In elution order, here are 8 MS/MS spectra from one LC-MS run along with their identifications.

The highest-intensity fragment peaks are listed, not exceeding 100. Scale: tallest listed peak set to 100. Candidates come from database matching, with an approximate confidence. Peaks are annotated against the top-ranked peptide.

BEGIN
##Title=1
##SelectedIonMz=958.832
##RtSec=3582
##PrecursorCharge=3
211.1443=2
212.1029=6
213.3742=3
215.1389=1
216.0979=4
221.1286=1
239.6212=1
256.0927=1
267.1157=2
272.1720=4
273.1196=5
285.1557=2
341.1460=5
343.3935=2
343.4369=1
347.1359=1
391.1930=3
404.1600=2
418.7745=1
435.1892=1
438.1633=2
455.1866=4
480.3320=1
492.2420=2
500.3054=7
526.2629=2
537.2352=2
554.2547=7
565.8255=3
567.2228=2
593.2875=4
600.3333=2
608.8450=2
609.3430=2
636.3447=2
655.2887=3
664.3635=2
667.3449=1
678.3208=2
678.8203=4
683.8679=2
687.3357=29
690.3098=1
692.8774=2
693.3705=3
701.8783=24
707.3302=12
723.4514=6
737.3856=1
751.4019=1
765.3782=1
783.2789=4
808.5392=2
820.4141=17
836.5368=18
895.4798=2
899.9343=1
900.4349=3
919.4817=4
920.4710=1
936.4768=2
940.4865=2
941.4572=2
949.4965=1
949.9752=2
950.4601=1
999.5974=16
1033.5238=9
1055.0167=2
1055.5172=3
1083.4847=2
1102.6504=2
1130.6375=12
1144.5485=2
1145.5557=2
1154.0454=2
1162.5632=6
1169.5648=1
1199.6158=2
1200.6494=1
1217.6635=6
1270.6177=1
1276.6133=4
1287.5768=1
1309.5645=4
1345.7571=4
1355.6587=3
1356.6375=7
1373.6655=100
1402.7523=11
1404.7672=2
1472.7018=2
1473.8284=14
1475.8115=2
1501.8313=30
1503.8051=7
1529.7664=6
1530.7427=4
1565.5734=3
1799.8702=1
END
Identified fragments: 391.1930 = y3 +SER | 492.2420 = y4 +T | 593.2875 = y5 +T | 707.3302 = y6 +N | 820.4141 = y7 +I | 919.4817 = y8 +V | 1033.5238 = y9 +N | 1162.5632 = y10 +E | 1276.6133 = y11 +N | 1373.6655 = y12 +P | 687.3357 = y12²⁺ | 1529.7664 = y14 +GV | 765.3782 = y14²⁺ | 1169.5648 = y21²⁺ | 480.3320 = b4 | 723.4514 = b7 +GSV | 836.5368 = b8 +I | 418.7745 = b8²⁺ | 999.5974 = b9 +Y | 500.3054 = b9²⁺ | 1130.6375 = b10 +M | 565.8255 = b10²⁺ | 1217.6635 = b11 +S | 609.3430 = b11²⁺ | 1402.7523 = b13 +QG | 701.8783 = b13²⁺ | 1501.8313 = b14 +V | 751.4019 = b14²⁺ | 690.3098 = y6-NH3 | 1144.5485 = y10-H2O | 1145.5557 = y10-NH3 | 1355.6587 = y12-H2O | 1356.6375 = y12-NH3 | 678.3208 = y12-H2O²⁺ | 678.8203 = y12-NH3²⁺ | 1200.6494 = b11-NH3 | 600.3333 = b11-H2O²⁺ | 664.3635 = b12-H2O²⁺ | 692.8774 = b13-H2O²⁺ | 693.3705 = b13-NH3²⁺ | 808.5392 = a8 | 1102.6504 = a10 | 1473.8284 = a14 | 211.1443 = int. PL | 212.1029 = int. PN | 216.0979 = int. SQ | 273.1196 = int. SQG | 285.1557 = int. QGV | 341.1460 = int. PNE | 347.1359 = int. MSQ | 404.1600 = int. MSQG | 455.1866 = int. PNEN | 554.2547 = int. PNENV | 667.3449 = int. PNENVI
Assignment: RPLLGSVIYMSQGVPNENVINTTSER
P(correct): 0.99

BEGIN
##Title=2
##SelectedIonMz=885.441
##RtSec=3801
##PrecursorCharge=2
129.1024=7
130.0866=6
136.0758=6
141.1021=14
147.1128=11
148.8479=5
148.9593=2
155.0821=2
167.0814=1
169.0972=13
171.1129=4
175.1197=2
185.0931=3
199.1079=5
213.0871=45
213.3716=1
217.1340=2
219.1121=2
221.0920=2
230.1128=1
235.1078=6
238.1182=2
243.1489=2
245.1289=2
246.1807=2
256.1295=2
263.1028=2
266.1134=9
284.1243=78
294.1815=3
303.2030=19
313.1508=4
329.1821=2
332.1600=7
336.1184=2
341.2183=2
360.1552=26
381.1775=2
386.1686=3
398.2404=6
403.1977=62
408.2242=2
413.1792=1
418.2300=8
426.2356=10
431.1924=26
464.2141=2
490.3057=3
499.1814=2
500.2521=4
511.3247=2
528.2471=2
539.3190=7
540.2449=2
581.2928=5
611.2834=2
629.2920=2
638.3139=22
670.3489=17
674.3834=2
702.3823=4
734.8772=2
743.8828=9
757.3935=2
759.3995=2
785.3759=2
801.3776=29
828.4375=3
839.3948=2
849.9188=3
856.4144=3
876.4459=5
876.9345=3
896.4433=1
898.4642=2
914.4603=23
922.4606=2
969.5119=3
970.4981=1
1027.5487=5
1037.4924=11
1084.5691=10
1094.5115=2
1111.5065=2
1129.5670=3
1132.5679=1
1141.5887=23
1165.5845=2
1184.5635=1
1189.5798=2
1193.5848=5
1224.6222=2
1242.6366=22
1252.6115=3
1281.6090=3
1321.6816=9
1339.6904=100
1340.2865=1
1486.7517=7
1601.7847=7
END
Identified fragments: 147.1128 = y1 +K | 246.1807 = y2 +V | 303.2030 = y3 +G | 418.2300 = y4 +D | 581.2928 = y5 +Y | 638.3139 = y6 +G | 801.3776 = y7 +Y | 914.4603 = y8 +I | 1027.5487 = y9 +I | 1084.5691 = y10 +G | 1141.5887 = y11 +G | 1242.6366 = y12 +T | 1339.6904 = y13 +P | 670.3489 = y13²⁺ | 1486.7517 = y14 +F | 743.8828 = y14²⁺ | 1601.7847 = y15 +D | 849.9188 = y16²⁺ +P | 169.0972 = b2 +AP | 284.1243 = b3 +D | 431.1924 = b4 +F | 528.2471 = b5 +P | 629.2920 = b6 +T | 856.4144 = b9 +GGI | 969.5119 = b10 +I | 1132.5679 = b11 +Y | 1189.5798 = b12 +G | 129.1024 = y1-H2O | 130.0866 = y1-NH3 | 896.4433 = y8-H2O | 1224.6222 = y12-H2O | 1321.6816 = y13-H2O | 734.8772 = y14-H2O²⁺ | 266.1134 = b3-H2O | 413.1792 = b4-H2O | 611.2834 = b6-H2O | 141.1021 = a2 | 256.1295 = a3 | 403.1977 = a4 | 500.2521 = a5 | 876.9345 = precursor-NH3²⁺ | 171.1129 = int. GI | 185.0931 = int. PD-CO | 199.1079 = int. PT | 213.0871 = int. PD | 217.1340 = int. FP-CO | 221.0920 = int. YG | 235.1078 = int. DF-CO | 245.1289 = int. FP | 263.1028 = int. DF | 313.1508 = int. PTGG | 329.1821 = int. TGGI | 336.1184 = int. GYD | 341.2183 = int. GGII | 360.1552 = int. PDF | 426.2356 = int. PTGGI | 499.1814 = int. YGYD | 539.3190 = int. PTGGII | 136.0758 = immonium Y
Assignment: APDFPTGGIIYGYDGVK
P(correct): 0.99

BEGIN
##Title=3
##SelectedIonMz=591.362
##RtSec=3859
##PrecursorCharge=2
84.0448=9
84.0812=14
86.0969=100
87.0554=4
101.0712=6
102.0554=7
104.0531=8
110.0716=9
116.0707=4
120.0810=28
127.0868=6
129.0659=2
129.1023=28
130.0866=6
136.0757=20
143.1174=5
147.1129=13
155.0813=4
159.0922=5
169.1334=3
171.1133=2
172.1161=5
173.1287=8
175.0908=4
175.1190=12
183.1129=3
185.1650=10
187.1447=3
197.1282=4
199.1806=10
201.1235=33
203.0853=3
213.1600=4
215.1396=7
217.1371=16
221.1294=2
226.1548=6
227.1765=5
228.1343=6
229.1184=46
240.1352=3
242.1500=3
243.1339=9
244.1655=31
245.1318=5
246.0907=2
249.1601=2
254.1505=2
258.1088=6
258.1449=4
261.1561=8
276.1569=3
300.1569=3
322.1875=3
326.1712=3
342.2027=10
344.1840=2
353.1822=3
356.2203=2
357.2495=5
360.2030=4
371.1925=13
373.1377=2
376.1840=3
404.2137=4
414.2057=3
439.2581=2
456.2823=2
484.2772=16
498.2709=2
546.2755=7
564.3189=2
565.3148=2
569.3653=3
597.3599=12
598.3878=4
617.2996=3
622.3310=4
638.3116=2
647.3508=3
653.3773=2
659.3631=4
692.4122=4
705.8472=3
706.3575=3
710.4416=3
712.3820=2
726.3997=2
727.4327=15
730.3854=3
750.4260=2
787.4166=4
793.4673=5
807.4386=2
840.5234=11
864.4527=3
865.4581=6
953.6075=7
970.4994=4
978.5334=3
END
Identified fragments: 147.1129 = y1 +K | 244.1655 = y2 +P | 357.2495 = y3 +I | 598.3878 = y5 +QL | 727.4327 = y6 +E | 840.5234 = y7 +I | 953.6075 = y8 +I | 229.1184 = b2 +VE | 342.2027 = b3 +I | 712.3820 = b6 +IEQ | 129.1023 = y1-H2O | 130.0866 = y1-NH3 | 226.1548 = y2-H2O | 201.1235 = a2 | 353.1822 = int. IEQ-H2O | 356.2203 = int. EII | 371.1925 = int. IEQ | 484.2772 = int. IIEQ | 84.0448 = immonium E-H2O | 84.0812 = immonium K-NH3 | 86.0969 = immonium L/I | 101.0712 = immonium Q | 102.0554 = immonium E
Assignment: VEIIEQLIPK
P(correct): 0.99

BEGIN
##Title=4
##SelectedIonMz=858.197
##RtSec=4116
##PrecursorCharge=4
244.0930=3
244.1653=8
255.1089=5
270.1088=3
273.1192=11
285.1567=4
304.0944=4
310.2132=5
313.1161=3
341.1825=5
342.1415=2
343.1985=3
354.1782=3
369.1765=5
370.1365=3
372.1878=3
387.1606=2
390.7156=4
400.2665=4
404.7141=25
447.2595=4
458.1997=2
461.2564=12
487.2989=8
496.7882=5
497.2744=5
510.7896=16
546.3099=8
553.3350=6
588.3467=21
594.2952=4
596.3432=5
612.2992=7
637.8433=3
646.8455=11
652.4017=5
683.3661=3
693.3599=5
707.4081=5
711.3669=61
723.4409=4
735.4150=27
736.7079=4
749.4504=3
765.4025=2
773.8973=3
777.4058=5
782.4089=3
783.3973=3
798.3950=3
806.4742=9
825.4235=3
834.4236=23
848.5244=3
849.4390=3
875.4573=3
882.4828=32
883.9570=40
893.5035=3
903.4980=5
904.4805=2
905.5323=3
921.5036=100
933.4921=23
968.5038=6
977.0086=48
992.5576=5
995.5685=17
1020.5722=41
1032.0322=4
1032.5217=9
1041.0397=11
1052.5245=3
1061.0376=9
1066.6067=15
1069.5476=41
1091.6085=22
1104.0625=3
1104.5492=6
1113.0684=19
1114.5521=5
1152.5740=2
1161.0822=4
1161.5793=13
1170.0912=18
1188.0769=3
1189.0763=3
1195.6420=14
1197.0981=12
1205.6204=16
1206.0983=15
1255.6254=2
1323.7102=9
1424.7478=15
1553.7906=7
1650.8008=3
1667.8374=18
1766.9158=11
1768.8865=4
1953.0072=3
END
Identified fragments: 244.1653 = y2 +PK | 400.2665 = y3 +R | 487.2989 = y4 +S | 588.3467 = y5 +T | 735.4150 = y6 +F | 882.4828 = y7 +F | 995.5685 = y8 +L | 1066.6067 = y9 +A | 1195.6420 = y10 +E | 1323.7102 = y11 +Q | 1424.7478 = y12 +T | 1553.7906 = y13 +E | 777.4058 = y13²⁺ | 1667.8374 = y14 +N | 834.4236 = y14²⁺ | 1766.9158 = y15 +V | 883.9570 = y15²⁺ | 933.4921 = y16²⁺ +V | 1953.0072 = y17 +S | 977.0086 = y17²⁺ | 1041.0397 = y18²⁺ +Q | 1069.5476 = y19²⁺ +G | 1113.0684 = y20²⁺ +S | 1170.0912 = y21²⁺ +N | 270.1088 = b3 +DGP | 369.1765 = b4 +V | 497.2744 = b5 +K | 612.2992 = b6 +D | 711.3669 = b7 +V | 404.7141 = b8²⁺ +P | 921.5036 = b9 +L | 461.2564 = b9²⁺ | 1020.5722 = b10 +V | 510.7896 = b10²⁺ | 1091.6085 = b11 +A | 546.3099 = b11²⁺ | 646.8455 = b13²⁺ +NS | 1650.8008 = y14-NH3 | 825.4235 = y14-H2O²⁺ | 968.5038 = y17-NH3²⁺ | 1032.0322 = y18-H2O²⁺ | 1032.5217 = y18-NH3²⁺ | 1061.0376 = y19-NH3²⁺ | 1104.0625 = y20-H2O²⁺ | 1104.5492 = y20-NH3²⁺ | 1161.0822 = y21-H2O²⁺ | 1161.5793 = y21-NH3²⁺ | 1197.0981 = y22-NH3²⁺ | 693.3599 = b7-H2O | 903.4980 = b9-H2O | 904.4805 = b9-NH3 | 637.8433 = b13-H2O²⁺ | 773.8973 = b16-H2O²⁺ | 341.1825 = a4 | 893.5035 = a9 | 244.0930 = int. NE | 255.1089 = int. ANS-H2O | 273.1192 = int. ANS | 285.1567 = int. VAN | 310.2132 = int. VPL | 343.1985 = int. VKD | 372.1878 = int. VANS | 387.1606 = int. NSGQ
Assignment: DGPVKDVPLVANSGQSVVNETQEALFFTSRPK
P(correct): 0.99

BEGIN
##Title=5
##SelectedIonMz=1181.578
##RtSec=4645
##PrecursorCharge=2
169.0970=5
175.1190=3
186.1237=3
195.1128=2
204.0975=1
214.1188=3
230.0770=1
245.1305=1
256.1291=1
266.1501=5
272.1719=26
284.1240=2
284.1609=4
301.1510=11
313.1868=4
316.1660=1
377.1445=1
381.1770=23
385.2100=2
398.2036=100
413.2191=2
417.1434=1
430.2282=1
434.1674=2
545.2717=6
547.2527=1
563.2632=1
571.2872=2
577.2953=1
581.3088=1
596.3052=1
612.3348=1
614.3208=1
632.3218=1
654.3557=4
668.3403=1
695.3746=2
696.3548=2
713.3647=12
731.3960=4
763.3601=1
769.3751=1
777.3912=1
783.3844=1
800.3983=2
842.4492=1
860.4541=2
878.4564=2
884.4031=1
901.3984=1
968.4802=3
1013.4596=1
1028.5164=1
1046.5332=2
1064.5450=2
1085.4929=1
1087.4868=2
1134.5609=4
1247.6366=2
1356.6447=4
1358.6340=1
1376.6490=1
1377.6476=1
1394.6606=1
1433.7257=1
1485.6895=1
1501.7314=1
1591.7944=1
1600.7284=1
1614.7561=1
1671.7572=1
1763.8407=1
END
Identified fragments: 204.0975 = y2 +AN | 301.1510 = y3 +P | 398.2036 = y4 +P | 545.2717 = y5 +F | 713.3647 = y7 +PA | 800.3983 = y8 +S | 968.4802 = y10 +PA | 632.3218 = b6 | 731.3960 = b7 +V | 878.4564 = b8 +F | 1064.5450 = b9 +W | 1394.6606 = b12 +DTN | 284.1240 = y3-NH3 | 381.1770 = y4-NH3 | 284.1609 = b3-H2O | 385.2100 = b4-H2O | 614.3208 = b6-H2O | 860.4541 = b8-H2O | 1046.5332 = b9-H2O | 1376.6490 = b12-H2O | 1377.6476 = b12-NH3 | 169.0970 = int. PA | 195.1128 = int. PP | 245.1305 = int. FP | 256.1291 = int. PAS | 266.1501 = int. PPA | 316.1660 = int. PAF | 413.2191 = int. PAFP | 430.2282 = int. TTQV | 571.2872 = int. PASPAF | 581.3088 = int. PAFPPA
Assignment: TSLTTQVFWDTNPASPAFPPAN
P(correct): 0.90

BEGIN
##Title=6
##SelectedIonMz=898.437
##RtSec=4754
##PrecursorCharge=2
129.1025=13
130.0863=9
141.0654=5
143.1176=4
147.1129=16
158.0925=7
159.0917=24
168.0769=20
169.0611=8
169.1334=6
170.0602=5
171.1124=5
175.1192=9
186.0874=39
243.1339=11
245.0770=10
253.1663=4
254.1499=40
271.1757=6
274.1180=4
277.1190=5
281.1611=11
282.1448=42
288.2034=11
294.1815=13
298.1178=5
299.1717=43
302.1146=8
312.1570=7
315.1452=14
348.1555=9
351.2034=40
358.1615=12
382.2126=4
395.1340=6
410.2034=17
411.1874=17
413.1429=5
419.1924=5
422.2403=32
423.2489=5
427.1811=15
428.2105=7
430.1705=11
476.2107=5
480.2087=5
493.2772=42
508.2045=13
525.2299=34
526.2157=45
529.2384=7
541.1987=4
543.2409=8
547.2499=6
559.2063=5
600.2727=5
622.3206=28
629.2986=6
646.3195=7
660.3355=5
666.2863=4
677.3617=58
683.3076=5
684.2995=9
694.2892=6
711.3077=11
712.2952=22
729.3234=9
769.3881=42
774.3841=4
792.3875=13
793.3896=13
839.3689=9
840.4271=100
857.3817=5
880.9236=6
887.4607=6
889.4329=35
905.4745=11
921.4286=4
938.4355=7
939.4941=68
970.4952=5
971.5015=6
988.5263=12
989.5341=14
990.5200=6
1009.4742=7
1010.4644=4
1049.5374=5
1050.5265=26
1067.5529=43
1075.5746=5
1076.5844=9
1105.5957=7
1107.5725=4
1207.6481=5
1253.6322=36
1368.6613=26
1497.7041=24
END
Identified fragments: 147.1129 = y1 +K | 294.1815 = y2 +F | 351.2034 = y3 +G | 422.2403 = y4 +A | 493.2772 = y5 +A | 622.3206 = y6 +E | 769.3881 = y7 +F | 840.4271 = y8 +A | 939.4941 = y9 +V | 1067.5529 = y10 +Q | 1253.6322 = y11 +W | 1368.6613 = y12 +D | 1497.7041 = y13 +E | 186.0874 = b2 +QG | 299.1717 = b3 +I | 428.2105 = b4 +E | 543.2409 = b5 +D | 729.3234 = b6 +W | 857.3817 = b7 +Q | 129.1025 = y1-H2O | 130.0863 = y1-NH3 | 1049.5374 = y10-H2O | 1050.5265 = y10-NH3 | 168.0769 = b2-H2O | 169.0611 = b2-NH3 | 281.1611 = b3-H2O | 282.1448 = b3-NH3 | 410.2034 = b4-H2O | 411.1874 = b4-NH3 | 525.2299 = b5-H2O | 526.2157 = b5-NH3 | 711.3077 = b6-H2O | 712.2952 = b6-NH3 | 839.3689 = b7-H2O | 938.4355 = b8-H2O | 1009.4742 = b9-H2O | 1010.4644 = b9-NH3 | 158.0925 = a2 | 271.1757 = a3 | 889.4329 = precursor-H2O²⁺ | 143.1176 = int. GI-CO | 171.1124 = int. GI | 243.1339 = int. IE | 245.0770 = int. ED | 274.1180 = int. DW-CO | 277.1190 = int. FE | 302.1146 = int. DW | 315.1452 = int. WQ | 348.1555 = int. AFE | 358.1615 = int. IED | 419.1924 = int. AFEA | 430.1705 = int. DWQ | 529.2384 = int. DWQV | 159.0917 = immonium W
Assignment: QGIEDWQVAFEAAGFK
P(correct): 0.99

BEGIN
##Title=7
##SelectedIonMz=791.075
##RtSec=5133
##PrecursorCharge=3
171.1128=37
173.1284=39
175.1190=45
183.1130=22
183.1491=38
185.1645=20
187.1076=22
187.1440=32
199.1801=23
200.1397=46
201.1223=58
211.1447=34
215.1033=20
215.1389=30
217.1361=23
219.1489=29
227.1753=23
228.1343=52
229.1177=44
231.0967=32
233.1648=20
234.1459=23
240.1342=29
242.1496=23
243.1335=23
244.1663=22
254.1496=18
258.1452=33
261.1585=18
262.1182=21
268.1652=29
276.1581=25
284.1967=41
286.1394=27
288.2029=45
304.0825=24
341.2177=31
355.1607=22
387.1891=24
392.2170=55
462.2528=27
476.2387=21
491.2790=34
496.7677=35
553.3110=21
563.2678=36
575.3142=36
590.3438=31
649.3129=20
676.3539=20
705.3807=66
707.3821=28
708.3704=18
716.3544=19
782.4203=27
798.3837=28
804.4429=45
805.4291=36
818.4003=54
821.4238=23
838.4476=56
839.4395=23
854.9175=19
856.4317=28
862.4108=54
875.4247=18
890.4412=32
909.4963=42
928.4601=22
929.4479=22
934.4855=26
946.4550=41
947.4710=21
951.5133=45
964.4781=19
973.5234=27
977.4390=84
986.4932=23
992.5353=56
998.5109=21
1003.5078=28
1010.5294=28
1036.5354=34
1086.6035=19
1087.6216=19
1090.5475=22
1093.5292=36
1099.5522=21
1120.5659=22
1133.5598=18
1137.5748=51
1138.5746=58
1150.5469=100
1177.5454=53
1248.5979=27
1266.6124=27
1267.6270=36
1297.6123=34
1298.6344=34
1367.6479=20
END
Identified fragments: 276.1581 = y2 +EK | 476.2387 = y4 +AE | 563.2678 = y5 +S | 676.3539 = y6 +I | 862.4108 = y8 +GE | 977.4390 = y9 +D | 1090.5475 = y10 +I | 1177.5454 = y11 +S | 1248.5979 = y12 +A | 228.1343 = b2 +NL | 838.4476 = b8 | 909.4963 = b9 +A | 1010.5294 = b10 +T | 258.1452 = y2-H2O | 387.1891 = y3-H2O | 1120.5659 = y22-NH3²⁺ | 821.4238 = b8-NH3 | 992.5353 = b10-H2O | 496.7677 = b10-H2O²⁺ | 553.3110 = b11-H2O²⁺ | 839.4395 = b17-H2O²⁺ | 200.1397 = a2
Assignment: NLAHFAALATLASIDGEISAEEK
P(correct): 0.99
Likely interfering peptide: LGDTVGVDVFVEGEFVDVVGTSK [z=3] - 171.1128 = b2 | 234.1459 = y2 | 286.1394 = b3 | 392.2170 = y4 | 491.2790 = y5 | 705.3807 = y7 | 804.4429 = y8 | 951.5133 = y9 | 1003.5078 = b10 | 1137.5748 = y11

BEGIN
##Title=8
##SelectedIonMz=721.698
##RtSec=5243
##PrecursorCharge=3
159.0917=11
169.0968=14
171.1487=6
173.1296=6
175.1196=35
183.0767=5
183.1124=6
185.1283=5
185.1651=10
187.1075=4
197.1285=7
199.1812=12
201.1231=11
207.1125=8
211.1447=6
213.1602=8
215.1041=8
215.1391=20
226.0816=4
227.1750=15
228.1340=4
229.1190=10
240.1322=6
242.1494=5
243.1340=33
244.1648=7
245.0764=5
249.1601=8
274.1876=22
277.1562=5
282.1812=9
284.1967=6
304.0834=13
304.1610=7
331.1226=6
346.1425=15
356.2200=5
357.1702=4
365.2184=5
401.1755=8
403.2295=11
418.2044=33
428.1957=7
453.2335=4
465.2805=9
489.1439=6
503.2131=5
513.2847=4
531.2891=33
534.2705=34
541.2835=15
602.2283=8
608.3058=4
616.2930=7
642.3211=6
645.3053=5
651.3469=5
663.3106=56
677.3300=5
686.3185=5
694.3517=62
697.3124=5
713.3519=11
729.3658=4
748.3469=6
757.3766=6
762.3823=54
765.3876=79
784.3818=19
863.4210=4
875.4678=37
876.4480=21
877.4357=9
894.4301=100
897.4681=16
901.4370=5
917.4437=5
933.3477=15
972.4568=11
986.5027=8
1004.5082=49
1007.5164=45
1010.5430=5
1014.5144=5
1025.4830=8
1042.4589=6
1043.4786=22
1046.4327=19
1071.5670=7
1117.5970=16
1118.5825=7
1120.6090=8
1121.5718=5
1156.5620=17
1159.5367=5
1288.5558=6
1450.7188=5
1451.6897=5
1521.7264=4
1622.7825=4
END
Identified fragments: 175.1196 = y1 +R | 304.1610 = y2 +E | 418.2044 = y3 +N | 531.2891 = y4 +I | 694.3517 = y5 +Y | 765.3876 = y6 +A | 894.4301 = y7 +E | 1007.5164 = y8 +L | 1120.6090 = y9 +L | 1450.7188 = y13 | 1622.7825 = y15 +TA | 428.1957 = b5 | 541.2835 = b6 +I | 642.3211 = b7 +T | 713.3519 = b8 +A | 972.4568 = b11 +SGD | 1043.4786 = b12 +A | 1156.5620 = b13 +L | 401.1755 = y3-NH3 | 513.2847 = y4-H2O | 677.3300 = y5-NH3 | 1025.4830 = b12-H2O | 282.1812 = int. PAI | 331.1226 = int. ASGD | 356.2200 = int. LLE
Assignment: AGMPAITASGDALLEAYINER
P(correct): 0.99

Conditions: Species of origin: Maribacter sp. MAR_2009_72. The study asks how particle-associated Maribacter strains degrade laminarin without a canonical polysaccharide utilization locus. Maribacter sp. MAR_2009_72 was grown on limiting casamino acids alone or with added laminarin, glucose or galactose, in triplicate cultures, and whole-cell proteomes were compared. The sample: strain: MAR_2009_72 (DSM 29384); material: cells; medium: HaHa_100V with 0.3 g/L casamino acids; treatment: galactose; dose: 2 g/L; time: harvest at OD600 0.25. The digesting enzyme was trypsin. Precursors were fragmented using HCD; instrument: Q Exactive HF.